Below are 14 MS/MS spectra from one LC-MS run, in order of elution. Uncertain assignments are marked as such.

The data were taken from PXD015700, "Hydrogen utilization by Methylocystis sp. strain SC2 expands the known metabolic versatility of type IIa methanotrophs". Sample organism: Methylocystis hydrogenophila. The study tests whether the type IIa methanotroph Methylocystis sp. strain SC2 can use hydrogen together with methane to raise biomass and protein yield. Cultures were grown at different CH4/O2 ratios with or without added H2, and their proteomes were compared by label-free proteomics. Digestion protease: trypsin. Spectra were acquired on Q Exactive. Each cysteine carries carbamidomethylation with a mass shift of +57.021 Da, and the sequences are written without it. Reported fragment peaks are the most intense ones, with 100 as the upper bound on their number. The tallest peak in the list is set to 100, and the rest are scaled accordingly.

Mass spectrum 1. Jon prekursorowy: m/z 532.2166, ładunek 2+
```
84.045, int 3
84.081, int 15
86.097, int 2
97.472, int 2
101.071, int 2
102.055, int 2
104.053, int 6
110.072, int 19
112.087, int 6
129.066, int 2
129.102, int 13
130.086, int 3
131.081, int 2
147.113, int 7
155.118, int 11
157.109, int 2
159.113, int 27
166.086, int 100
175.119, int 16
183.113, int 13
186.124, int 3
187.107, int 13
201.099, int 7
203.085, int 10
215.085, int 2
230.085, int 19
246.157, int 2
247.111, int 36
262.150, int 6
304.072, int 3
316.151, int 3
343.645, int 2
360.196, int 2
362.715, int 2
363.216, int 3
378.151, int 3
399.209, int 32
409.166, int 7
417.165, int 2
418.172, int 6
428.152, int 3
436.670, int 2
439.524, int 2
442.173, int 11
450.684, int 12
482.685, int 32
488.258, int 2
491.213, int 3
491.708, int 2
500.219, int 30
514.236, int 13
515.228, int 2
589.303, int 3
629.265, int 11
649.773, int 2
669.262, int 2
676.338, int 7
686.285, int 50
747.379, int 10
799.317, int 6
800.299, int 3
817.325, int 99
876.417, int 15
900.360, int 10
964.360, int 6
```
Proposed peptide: unassigned

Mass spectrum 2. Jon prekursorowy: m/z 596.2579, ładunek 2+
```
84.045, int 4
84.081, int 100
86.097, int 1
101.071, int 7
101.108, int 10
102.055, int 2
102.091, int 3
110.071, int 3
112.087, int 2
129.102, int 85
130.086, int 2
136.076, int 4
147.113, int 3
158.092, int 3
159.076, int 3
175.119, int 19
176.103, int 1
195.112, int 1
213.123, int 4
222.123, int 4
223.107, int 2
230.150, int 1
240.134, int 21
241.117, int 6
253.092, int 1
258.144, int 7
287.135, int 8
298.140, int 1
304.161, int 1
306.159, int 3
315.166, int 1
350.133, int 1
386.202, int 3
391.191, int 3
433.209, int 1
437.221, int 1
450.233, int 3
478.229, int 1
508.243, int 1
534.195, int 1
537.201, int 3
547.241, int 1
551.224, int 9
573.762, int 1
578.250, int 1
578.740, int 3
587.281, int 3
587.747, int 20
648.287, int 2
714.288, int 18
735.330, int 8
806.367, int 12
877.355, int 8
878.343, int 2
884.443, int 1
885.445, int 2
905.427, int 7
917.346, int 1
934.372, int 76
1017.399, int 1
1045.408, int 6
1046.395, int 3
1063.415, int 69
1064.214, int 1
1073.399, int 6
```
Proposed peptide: unidentified

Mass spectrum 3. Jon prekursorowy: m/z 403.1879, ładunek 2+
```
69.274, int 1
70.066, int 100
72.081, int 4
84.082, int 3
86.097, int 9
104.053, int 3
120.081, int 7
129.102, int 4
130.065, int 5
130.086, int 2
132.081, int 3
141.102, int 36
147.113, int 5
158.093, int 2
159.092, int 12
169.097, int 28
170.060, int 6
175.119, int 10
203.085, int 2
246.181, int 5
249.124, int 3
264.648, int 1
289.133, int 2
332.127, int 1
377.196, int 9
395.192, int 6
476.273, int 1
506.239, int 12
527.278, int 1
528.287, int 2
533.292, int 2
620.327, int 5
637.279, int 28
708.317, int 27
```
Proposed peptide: none found

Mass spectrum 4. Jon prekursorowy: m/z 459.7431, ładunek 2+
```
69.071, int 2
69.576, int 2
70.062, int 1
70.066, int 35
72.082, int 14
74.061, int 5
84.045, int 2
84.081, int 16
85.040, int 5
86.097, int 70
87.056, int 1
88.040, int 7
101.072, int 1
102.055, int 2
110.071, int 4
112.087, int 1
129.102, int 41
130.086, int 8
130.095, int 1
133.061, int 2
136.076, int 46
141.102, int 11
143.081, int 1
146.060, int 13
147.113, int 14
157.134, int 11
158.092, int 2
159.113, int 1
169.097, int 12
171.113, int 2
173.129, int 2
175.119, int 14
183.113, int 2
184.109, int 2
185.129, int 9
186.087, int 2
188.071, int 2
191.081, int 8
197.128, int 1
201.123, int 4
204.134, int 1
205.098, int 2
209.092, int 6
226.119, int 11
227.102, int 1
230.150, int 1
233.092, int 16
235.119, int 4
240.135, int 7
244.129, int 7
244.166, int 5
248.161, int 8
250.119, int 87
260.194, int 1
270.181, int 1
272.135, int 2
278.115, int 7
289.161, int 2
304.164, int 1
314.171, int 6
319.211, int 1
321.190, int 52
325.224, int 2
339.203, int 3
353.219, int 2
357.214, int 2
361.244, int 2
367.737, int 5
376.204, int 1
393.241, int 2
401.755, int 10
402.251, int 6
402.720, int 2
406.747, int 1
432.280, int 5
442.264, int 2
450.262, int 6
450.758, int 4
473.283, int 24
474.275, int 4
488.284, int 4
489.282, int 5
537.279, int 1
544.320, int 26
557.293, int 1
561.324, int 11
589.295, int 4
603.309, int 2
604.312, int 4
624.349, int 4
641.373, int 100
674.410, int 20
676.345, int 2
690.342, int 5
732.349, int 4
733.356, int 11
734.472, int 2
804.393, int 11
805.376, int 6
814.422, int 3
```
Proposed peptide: NYPAAINR (0.98)
PTMs: none
Share of listed intensity explained: 57%
Order taken from the database: A5-I6
Ion assignments: 70.07 is imm(P), 86.10 is imm(L/I), 87.06 is a1, 112.09 is imm(R-NH3), 136.08 is imm(Y), 141.10 is PA-CO internal, 143.08 is AA internal, 157.13 is AI-CO internal, 158.09 is y1-NH3, 169.10 is PA internal, 175.12 is y1, 185.13 is AI internal, 240.14 is PAA internal, 250.12 is a2, 272.14 is y2-NH3, 278.12 is b2, 289.16 is y2, 321.19 is y6^2, 353.22 is PAAI internal, 402.72 is y7^2, 473.28 is y4, 544.32 is y5, 624.35 is y6-NH3, 641.37 is y6

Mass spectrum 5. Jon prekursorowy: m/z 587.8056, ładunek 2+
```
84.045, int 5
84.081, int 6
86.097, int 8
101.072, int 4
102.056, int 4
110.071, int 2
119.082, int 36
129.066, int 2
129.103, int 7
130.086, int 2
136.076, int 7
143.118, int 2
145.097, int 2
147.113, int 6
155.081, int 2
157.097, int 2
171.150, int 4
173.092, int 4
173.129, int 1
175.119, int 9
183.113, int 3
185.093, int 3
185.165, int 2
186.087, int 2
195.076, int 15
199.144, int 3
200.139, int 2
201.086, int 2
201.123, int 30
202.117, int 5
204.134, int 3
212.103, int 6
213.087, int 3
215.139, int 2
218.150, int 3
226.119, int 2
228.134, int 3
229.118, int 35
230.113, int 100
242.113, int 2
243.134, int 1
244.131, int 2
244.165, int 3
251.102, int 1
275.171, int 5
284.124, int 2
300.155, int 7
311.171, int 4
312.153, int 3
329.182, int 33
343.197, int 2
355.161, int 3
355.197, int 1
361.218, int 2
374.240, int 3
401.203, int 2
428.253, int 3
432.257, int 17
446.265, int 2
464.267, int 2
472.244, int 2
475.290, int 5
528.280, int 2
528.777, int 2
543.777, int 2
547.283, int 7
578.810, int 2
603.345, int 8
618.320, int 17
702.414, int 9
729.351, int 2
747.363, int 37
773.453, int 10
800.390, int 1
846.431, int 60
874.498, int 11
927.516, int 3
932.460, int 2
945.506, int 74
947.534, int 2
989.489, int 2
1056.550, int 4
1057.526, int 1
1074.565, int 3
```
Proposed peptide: none found
Some peaks fit a peptide that may have been co-isolated: VEATAVQTVGAK (2+, m/z 587.33): 147.11 is y1, 218.15 is y2, 229.12 is b2, 275.17 is y3, 300.16 is b3, 374.24 is y4, 401.20 is b4, 472.24 is b5, 475.29 is y5, 603.35 is y6, 702.41 is y7, 773.45 is y8, 874.50 is y9

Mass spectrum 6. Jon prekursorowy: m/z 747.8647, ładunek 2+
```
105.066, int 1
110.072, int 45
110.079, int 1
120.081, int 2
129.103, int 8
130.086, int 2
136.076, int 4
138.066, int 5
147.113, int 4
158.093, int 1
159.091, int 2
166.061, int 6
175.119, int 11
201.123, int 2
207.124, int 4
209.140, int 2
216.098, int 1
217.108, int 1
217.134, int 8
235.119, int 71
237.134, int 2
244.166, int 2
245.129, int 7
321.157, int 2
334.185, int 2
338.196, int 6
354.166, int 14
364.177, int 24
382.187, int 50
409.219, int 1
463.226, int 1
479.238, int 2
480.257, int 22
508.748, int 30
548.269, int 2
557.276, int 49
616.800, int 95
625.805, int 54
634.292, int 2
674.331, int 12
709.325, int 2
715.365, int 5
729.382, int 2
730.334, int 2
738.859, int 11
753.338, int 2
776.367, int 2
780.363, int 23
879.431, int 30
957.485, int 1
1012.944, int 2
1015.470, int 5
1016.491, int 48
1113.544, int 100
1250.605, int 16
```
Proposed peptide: no confident match

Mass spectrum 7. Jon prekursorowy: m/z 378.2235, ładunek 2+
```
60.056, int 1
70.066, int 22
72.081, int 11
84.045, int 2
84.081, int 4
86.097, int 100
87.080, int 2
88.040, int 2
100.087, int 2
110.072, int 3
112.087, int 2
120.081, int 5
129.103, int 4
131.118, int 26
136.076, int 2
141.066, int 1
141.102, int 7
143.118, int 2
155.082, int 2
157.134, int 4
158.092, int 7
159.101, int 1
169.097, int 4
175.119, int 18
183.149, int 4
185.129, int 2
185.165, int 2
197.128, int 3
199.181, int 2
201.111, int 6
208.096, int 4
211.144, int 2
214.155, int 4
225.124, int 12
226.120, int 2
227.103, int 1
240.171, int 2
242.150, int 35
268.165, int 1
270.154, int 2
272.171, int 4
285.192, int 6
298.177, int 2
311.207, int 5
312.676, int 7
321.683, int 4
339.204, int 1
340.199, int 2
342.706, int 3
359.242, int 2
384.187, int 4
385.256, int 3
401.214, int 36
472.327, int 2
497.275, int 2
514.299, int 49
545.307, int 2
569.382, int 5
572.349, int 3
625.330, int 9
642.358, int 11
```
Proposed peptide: ALGLPER (0.50)
Ion assignments: 70.07 is imm(P), 84.05 is imm(E-H2O), 86.10 is imm(L/I), 112.09 is imm(R-NH3), 157.13 is a2, 158.09 is y1-NH3, 175.12 is y1, 183.15 is LP-CO internal, 185.13 is b2, 211.14 is LP internal, 214.16 is a3, 227.10 is PE internal, 242.15 is b3, 268.17 is GLP internal, 342.71 is y6^2, 384.19 is y3-NH3, 401.21 is y3, 497.28 is y4-NH3, 514.30 is y4

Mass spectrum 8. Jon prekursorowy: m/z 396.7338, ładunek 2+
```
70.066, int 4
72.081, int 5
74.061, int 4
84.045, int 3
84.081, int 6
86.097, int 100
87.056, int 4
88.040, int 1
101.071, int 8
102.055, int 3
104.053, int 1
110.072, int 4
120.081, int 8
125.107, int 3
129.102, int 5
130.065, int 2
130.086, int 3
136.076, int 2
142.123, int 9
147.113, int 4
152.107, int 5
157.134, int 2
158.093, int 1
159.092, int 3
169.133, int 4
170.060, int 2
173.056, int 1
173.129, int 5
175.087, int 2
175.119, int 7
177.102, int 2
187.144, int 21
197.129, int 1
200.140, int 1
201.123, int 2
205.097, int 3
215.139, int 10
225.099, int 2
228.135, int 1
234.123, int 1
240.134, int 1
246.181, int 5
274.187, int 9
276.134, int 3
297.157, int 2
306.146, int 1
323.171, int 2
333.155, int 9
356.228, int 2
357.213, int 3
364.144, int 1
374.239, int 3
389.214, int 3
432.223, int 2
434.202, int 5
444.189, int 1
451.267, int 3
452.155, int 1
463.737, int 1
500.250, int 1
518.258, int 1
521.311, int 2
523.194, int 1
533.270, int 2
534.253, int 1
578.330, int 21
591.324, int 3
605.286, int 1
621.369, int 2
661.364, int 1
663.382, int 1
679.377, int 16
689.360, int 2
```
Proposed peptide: unassigned

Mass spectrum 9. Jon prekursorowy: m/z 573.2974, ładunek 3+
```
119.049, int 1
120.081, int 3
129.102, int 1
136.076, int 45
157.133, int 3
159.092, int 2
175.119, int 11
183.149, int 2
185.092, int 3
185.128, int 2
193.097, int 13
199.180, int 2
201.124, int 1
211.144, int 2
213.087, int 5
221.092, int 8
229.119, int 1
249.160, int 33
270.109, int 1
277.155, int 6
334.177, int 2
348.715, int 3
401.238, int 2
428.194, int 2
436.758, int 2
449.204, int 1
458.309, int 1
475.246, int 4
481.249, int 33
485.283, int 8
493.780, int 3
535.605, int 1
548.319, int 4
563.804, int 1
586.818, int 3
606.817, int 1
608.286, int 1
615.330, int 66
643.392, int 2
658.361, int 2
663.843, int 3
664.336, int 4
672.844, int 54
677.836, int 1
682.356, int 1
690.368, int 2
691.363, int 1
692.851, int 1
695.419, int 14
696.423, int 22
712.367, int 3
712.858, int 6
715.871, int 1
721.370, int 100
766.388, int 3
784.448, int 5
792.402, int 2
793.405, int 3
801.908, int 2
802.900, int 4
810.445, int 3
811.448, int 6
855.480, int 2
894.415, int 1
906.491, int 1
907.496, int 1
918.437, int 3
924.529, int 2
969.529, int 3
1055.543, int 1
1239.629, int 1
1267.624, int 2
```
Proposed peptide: none found

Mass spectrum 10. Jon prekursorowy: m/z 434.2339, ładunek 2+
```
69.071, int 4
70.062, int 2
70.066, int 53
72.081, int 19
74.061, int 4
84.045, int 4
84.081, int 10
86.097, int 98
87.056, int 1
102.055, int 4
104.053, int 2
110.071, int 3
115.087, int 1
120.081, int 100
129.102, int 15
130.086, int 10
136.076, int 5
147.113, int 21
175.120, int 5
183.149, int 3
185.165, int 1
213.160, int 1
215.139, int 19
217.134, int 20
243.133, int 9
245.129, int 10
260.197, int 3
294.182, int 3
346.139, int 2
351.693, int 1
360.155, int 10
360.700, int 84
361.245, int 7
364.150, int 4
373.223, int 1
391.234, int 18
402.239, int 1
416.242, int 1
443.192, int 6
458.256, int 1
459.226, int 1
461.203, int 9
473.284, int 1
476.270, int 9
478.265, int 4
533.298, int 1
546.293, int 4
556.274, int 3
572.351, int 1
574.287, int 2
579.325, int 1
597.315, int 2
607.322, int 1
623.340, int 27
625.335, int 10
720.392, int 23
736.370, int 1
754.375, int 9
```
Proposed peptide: LEFSPFK (0.45) or IEFSPFK (0.45)
I/L variants: identical fragment masses.
Ion assignments for the leading candidate: 70.07 is imm(P), 84.05 is imm(E-H2O), 84.08 is imm(K-NH3), 86.10 is imm(L/I), 102.06 is imm(E), 120.08 is imm(F), 129.10 is y1-H2O, 130.09 is y1-NH3, 147.11 is y1, 215.14 is a2, 217.13 is PF-CO internal, 243.13 is b2, 245.13 is PF internal, 294.18 is y2, 346.14 is EFS-H2O internal, 364.15 is EFS internal, 373.22 is y3-H2O, 391.23 is y3, 459.23 is b4-H2O, 461.20 is EFSP internal, 478.27 is y4, 546.29 is a5, 556.27 is b5-H2O, 574.29 is b5, 607.32 is y5-H2O, 625.34 is y5, 736.37 is y6-H2O, 754.38 is y6

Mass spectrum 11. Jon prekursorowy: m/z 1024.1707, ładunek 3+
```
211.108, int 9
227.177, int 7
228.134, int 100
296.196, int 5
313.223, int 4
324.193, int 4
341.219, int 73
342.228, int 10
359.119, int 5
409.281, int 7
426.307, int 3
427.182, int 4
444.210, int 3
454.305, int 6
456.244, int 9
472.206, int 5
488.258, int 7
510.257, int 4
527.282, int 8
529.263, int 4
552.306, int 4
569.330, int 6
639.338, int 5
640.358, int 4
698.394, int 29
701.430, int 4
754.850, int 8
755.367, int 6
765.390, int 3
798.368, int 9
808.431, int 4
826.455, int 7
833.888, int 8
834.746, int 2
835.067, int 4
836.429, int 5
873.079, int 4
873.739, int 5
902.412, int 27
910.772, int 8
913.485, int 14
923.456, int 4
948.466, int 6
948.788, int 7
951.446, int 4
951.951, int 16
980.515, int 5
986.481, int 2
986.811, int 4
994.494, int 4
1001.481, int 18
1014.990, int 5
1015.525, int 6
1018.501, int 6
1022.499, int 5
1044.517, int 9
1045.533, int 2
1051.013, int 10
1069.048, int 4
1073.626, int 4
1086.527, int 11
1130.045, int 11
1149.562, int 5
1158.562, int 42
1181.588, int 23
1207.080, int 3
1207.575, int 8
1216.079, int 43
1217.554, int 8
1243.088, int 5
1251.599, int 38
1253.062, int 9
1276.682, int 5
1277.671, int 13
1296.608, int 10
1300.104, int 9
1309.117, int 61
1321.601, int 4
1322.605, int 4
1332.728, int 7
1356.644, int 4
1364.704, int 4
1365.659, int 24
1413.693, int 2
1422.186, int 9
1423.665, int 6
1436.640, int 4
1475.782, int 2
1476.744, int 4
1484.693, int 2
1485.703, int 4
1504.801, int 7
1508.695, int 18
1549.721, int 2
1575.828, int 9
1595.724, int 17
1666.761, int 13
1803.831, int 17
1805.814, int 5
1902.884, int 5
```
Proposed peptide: no confident match

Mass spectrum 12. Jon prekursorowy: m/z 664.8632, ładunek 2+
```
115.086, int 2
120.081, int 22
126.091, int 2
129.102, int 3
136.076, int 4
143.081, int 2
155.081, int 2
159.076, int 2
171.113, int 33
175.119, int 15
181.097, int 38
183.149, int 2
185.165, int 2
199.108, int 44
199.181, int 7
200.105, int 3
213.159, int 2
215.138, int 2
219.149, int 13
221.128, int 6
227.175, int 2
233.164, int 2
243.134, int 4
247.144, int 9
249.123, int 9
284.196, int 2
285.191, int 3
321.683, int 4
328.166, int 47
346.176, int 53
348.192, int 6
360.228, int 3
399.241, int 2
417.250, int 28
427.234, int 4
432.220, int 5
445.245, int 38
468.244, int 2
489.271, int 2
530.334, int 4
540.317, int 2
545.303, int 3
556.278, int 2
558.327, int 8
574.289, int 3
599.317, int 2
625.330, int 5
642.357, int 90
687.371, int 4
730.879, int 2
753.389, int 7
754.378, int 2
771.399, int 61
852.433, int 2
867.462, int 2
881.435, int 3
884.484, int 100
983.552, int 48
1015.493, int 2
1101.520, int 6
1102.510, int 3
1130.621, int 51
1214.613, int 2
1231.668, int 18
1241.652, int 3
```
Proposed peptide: no reliable match

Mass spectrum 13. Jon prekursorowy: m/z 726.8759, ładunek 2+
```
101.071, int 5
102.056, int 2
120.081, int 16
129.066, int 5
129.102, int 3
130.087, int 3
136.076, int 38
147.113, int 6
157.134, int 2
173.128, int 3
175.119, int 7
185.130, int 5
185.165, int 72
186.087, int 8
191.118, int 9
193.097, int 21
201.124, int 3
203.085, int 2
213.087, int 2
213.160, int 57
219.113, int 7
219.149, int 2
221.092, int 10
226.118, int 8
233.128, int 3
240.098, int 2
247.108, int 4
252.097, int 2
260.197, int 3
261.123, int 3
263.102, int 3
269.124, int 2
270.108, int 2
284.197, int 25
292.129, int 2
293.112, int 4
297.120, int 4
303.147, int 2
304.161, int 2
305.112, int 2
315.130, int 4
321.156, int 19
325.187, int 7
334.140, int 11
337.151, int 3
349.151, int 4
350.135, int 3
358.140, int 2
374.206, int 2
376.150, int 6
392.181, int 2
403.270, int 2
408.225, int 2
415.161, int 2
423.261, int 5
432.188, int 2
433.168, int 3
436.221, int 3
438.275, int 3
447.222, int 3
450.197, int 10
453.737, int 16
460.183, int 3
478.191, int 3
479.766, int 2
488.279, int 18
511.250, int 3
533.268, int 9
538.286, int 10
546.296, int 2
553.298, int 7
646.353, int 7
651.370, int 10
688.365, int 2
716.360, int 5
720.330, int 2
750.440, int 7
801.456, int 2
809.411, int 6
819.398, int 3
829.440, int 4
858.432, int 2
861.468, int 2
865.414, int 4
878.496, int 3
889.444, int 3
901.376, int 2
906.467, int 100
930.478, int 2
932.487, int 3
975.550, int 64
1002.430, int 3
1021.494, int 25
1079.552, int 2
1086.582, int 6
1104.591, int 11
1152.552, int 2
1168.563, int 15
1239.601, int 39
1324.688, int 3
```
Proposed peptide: not identified

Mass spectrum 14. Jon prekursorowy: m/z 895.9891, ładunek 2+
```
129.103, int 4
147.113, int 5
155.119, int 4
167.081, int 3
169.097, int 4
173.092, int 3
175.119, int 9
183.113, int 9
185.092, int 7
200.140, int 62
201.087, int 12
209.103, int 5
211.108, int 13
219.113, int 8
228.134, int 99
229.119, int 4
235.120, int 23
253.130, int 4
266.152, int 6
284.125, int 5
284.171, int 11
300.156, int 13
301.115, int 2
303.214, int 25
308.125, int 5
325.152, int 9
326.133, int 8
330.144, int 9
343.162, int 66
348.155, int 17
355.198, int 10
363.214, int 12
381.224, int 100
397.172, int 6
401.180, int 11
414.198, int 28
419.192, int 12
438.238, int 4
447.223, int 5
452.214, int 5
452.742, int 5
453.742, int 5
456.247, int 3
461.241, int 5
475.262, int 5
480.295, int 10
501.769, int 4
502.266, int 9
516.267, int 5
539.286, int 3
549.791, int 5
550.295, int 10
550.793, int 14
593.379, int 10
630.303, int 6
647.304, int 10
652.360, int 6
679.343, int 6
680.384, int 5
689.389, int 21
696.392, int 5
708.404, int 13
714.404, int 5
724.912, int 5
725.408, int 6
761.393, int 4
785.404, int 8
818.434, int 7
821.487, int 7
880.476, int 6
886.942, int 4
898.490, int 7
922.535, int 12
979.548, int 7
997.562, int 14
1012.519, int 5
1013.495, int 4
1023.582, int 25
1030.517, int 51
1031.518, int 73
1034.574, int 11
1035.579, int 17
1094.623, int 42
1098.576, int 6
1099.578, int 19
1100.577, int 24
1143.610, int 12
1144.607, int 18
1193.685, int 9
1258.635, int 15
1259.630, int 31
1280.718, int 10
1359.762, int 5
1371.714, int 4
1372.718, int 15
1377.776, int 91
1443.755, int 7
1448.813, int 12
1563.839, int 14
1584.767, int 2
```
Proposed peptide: no reliable match
Some peaks fit a peptide that may have been co-isolated: EAFALDLPDETIGDKR (2+, m/z 895.45): 175.12 is y1, 201.09 is b2, 303.21 is y2, 348.16 is b3, 419.19 is b4, 475.26 is y4, 647.30 is b6, 689.39 is y6, 818.43 is y7, 1030.52 is y9, 1258.64 is y11, 1371.71 is y12